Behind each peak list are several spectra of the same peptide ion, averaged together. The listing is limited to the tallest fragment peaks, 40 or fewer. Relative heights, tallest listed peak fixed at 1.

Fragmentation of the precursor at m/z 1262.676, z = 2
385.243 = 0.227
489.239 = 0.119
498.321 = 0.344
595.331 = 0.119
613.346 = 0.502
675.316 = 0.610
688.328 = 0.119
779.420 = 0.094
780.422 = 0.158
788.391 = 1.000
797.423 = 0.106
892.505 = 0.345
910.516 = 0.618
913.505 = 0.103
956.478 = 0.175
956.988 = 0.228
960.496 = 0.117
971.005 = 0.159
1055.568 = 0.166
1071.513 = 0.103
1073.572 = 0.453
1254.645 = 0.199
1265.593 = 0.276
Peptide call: VTIALDPSLYPENPLIIWENAR - 90%
Formula: C117H182N28O34
Explained intensity: 81%
Backbone bonds with an ion: 9 of 21
Explained peaks: 385.24: b4; 489.24: y4; 498.32: b5; 595.33: b6-H2O; 613.35: b6; 675.32: y5; 779.42: b8-H2O; 788.39: y6; 797.42: b8; 892.51: b9-H2O; 910.52: b9; 956.48: y16²⁺; 956.99: y16²⁺+i; 1055.57: b10-H2O; 1073.57: b10

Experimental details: The biological material was derived from Zea mays. Fragmented by CID.